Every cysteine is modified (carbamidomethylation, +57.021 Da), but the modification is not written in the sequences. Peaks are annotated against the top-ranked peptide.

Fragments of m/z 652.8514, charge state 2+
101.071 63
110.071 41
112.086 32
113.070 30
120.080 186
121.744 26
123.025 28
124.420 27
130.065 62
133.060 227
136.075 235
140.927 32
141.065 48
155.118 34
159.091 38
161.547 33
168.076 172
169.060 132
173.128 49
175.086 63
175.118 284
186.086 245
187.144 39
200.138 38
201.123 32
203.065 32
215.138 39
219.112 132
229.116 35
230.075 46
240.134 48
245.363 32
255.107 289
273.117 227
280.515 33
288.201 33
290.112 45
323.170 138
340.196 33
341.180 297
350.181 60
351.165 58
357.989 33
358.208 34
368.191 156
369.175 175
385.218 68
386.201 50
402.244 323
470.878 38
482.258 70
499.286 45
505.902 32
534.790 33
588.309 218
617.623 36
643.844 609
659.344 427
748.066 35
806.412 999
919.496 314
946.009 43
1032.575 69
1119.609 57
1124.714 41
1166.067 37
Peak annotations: y1 +R (175.118) | y2 +L (288.201) | y3 +N (402.244) | y5 +AD (588.309) | y6 +A (659.344) | y7 +F (806.412) | y8 +I (919.496) | y9 +L (1032.575) | y10 +S (1119.609) | b2 +QG (186.086) | b3 +S (273.117) | b4 +L (386.201) | b5 +I (499.286) | y3-17 (385.218) | b2-18 (168.076) | b2-17 (169.060) | b3-18 (255.107) | b4-18 (368.191) | b4-17 (369.175) | b5-17 (482.258) | a1 (101.071) | a4 (358.208) | p-18^2 (643.844) | internal SL-28 (173.128) | internal SL (201.123) | internal FA (219.112) | internal DN (230.075) | Imm-R-17 (112.086) | Imm-F (120.080)
Rank 1: QGSLIFAADNLR 0.99
PTMs: none; Calculated mass: 1303.6884 Da; Mass error: -0.2 ppm; Intensity explained: 72%; Bond coverage: 9 of 11; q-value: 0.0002; Source protein: Bm8924 (Bm8924, A0A7I4NNF9); Location: 40-51; Protein's organism: Brugia malayi; Precursor neutral mass: 1303.688 Da; Order not fixed by the main ion series: Q1-G2, A8-D9

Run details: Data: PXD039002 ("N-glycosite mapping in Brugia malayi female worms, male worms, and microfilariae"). Organism: Brugia malayi. Sample details: material: whole worms; time: adult female; treatment: PNGase F deglycosylation in 18O water; extract: total tryptic peptides (no enrichment). Protein digestion was performed with trypsin. The measurements used Q Exactive as the mass spectrometer and HCD for fragmentation.